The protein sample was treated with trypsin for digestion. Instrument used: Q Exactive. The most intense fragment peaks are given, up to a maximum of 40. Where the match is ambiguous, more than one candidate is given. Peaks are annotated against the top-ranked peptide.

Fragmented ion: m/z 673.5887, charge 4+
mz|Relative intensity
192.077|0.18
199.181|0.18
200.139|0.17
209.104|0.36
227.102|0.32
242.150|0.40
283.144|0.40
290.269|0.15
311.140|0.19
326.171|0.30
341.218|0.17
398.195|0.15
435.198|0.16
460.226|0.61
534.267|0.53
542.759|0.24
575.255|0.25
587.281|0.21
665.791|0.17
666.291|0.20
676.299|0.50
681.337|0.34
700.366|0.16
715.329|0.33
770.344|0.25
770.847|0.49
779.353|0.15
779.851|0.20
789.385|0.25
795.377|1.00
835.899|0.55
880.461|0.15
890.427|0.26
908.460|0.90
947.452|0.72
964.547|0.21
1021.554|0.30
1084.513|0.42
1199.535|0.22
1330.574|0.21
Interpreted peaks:
m/z 460.226: y4
m/z 575.255: y5
m/z 676.299: y6
m/z 789.385: y7
m/z 890.427: y8
m/z 947.452: y9
m/z 1084.513: y10
m/z 542.759: y10^2
m/z 1199.535: y11
m/z 1330.574: y12
m/z 665.791: y12^2
m/z 715.329: y13^2
m/z 779.353: y14^2
m/z 835.899: y15^2
m/z 209.104: b2
m/z 435.198: b4
m/z 534.267: b5
m/z 681.337: b6
m/z 795.377: b7
m/z 398.195: b7^2
m/z 908.460: b8
m/z 1021.554: b9
m/z 770.344: y14-H2O^2
m/z 770.847: y14-NH3^2
m/z 880.461: a8
m/z 227.102: PE internal
m/z 242.150: LQ internal
m/z 326.171: PEV internal
m/z 341.218: NLL internal
m/z 587.281: PEVFN internal
m/z 700.366: PEVFNL internal
m/z 666.291: y12^2 13C
m/z 779.851: y14^2 13C
Likeliest peptide: AHPEVFNLLLQVMDHGTLTDNNGR 99%
Modifications: none
Molecular formula: C116H183N35O37S
Monoisotopic mass: 2690.3235 Da
Mass error: +0.8 ppm
Backbone bonds with an ion: 18 of 23
Measured neutral mass: 2690.326 Da